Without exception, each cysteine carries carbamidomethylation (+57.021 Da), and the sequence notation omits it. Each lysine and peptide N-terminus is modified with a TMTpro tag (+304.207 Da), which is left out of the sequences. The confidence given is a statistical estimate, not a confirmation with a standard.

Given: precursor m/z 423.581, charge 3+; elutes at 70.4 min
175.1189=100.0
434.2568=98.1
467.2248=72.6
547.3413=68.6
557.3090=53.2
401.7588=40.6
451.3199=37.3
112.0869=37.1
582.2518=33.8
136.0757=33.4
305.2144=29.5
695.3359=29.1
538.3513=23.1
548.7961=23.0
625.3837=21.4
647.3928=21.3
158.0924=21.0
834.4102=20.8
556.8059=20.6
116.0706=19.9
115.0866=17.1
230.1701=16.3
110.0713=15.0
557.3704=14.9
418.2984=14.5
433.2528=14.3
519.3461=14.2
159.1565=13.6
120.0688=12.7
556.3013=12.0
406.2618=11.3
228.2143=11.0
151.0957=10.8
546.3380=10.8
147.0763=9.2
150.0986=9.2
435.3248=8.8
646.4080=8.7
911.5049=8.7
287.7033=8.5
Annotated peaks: 175.1189 y1 +R | 467.2248 y3 +YE | 582.2518 y4 +D | 695.3359 y5 +I | 418.2984 b1 +L | 287.7033 b2++ +R | 401.7588 b4++ +ID | 158.0924 y1-NH3 | 834.4102 y6-NH3 | 557.3704 b2-NH3 | 112.0869 immonium R-NH3 | 136.0757 immonium Y | 305.2144 tag ion
Possible peptides:
  LRIDYER: firm, 99%
Modifications: only the fixed ones
Formula: C50[13C]7H94N14[15N]2O16
Theoretical neutral mass: 1267.7209 Da
Explained intensity: 44%
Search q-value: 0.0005
Source protein: Desmoplakin (DSP, P15924)
Precursor neutral mass: 1267.721 Da
Stretches of unproven order: Y5-E6

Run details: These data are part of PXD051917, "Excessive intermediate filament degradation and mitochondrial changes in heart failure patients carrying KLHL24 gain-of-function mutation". Sampled organism(s): Homo sapiens. Protein cleavage by trypsin. Setup: Orbitrap Exploris 480, HCD.